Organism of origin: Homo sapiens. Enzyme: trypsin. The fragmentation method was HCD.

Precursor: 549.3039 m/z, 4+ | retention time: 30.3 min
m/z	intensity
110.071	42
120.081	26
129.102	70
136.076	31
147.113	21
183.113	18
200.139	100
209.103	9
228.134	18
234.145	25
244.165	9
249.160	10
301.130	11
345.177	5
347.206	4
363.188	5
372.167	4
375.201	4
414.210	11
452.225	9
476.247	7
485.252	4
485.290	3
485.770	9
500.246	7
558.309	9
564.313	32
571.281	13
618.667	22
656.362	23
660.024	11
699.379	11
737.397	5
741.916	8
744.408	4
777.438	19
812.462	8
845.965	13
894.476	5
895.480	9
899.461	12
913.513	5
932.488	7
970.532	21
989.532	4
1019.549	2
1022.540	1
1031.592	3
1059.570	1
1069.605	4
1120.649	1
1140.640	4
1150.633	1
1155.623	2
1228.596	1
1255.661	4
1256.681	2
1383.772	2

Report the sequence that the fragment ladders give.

Precursor m/z = 549.3039, charge = 4+, neutral mass = 2193.186 Da.

The y ladder begins at 19.018 (water plus a proton) and is read from the C-terminus:
y1 147.113: +128.095 = K
y2 234.145: +87.032 = S
y3 363.188: +129.043 = E
y4 500.246: +137.058 = H
y5 571.281: +71.035 = A
y6 699.379: +128.098 = K
y7 812.462: +113.083 = L/I
y8 913.513: +101.051 = T
y9 970.532: +57.019 = G
y10 1069.605: +99.073 = V
y11 1140.640: +71.035 = A
y12 1255.661: +115.021 = D
From the last y ion to the intact peptide (MH+): 938.53 = a stretch of undetermined residues

From these steps alone: [938.53]DAVGTLKAHESK. Mass does not tell L from I, so L stands for either.

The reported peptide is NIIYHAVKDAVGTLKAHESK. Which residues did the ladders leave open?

938.53: NIIYHAVK, 938.534 by calculation
Total: 2193.191 Da calculated, 2193.186 Da from the precursor.

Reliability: secure
Ions assigned:
m/z 147.113: y1
m/z 234.145: y2
m/z 363.188: y3
m/z 500.246: y4
m/z 571.281: y5
m/z 699.379: y6
m/z 812.462: y7
m/z 913.513: y8
m/z 970.532: y9
m/z 485.770: y9^2
m/z 1069.605: y10
m/z 1140.640: y11
m/z 1255.661: y12
m/z 741.916: y14^2
m/z 777.438: y15^2
m/z 845.965: y16^2
m/z 564.313: y16^3
m/z 618.667: y17^3
m/z 656.362: y18^3
m/z 228.134: b2
m/z 129.102: y1-H2O
m/z 345.177: y3-H2O
m/z 200.139: a2
m/z 209.103: int(HA)
m/z 301.130: int(YH)
m/z 372.167: int(YHA)
m/z 485.252: int(IYHA)
m/z 110.071: imm(H)
m/z 136.076: imm(Y)